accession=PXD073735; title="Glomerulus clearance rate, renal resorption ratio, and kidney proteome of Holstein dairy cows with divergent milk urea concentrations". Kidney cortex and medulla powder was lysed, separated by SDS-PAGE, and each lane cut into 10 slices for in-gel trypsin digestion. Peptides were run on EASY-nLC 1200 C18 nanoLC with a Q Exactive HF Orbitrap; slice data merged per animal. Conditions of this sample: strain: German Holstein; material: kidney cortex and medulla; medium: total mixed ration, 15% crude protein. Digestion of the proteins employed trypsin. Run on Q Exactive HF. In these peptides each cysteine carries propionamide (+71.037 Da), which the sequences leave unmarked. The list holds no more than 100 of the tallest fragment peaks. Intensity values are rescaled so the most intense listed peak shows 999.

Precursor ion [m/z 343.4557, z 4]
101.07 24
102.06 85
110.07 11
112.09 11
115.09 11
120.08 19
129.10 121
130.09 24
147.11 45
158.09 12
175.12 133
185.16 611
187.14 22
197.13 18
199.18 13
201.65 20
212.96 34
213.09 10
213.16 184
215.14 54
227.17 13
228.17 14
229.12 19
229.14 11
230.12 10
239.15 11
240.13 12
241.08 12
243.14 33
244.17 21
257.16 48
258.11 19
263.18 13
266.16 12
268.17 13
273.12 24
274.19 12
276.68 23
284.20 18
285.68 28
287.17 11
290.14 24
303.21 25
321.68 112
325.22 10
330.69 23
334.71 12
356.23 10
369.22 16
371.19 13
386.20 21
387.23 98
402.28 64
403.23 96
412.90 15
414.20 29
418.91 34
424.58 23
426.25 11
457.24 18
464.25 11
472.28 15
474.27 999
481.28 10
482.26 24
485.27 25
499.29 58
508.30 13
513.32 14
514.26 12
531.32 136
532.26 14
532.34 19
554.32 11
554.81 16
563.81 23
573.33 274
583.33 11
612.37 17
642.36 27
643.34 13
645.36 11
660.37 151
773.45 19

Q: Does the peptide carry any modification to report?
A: None.

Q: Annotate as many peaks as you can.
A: 147.11 -> y(1); 303.21 -> y(2); 402.28 -> y(3); 201.65 -> y(3)^2; 531.32 -> y(4); 266.16 -> y(4)^2; 660.37 -> y(5); 330.69 -> y(5)^2; 773.45 -> y(6); 387.23 -> y(6)^2; 508.30 -> y(8)^2; 424.58 -> y(10)^3; 228.17 -> b(2); 356.23 -> b(3); 485.27 -> b(4); 243.14 -> b(4)^2; 129.10 -> y(1)-H2O; 130.09 -> y(1)-NH3; 513.32 -> y(4)-H2O; 257.16 -> y(4)-H2O^2; 642.36 -> y(5)-H2O; 643.34 -> y(5)-NH3; 321.68 -> y(5)-H2O^2; 499.29 -> y(8)-H2O^2; 563.81 -> y(9)-NH3^2; 371.19 -> QEL internal; 386.20 -> KQE internal; 514.26 -> EEVR internal; 101.07 -> Imm-Q; 102.06 -> Imm-E; 112.09 -> Imm-R-NH3

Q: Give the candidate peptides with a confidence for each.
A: VKQELLEEVRK, 99%

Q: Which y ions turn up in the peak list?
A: y1, y2, y3, y4, y5, y6, y8 and y10.

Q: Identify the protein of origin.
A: Vasodilator-stimulated phosphoprotein (VASP, Q2TA49), residues 350 to 360.

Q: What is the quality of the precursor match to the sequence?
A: From the calculated m/z, 343.4555, an error of +0.6 ppm follows.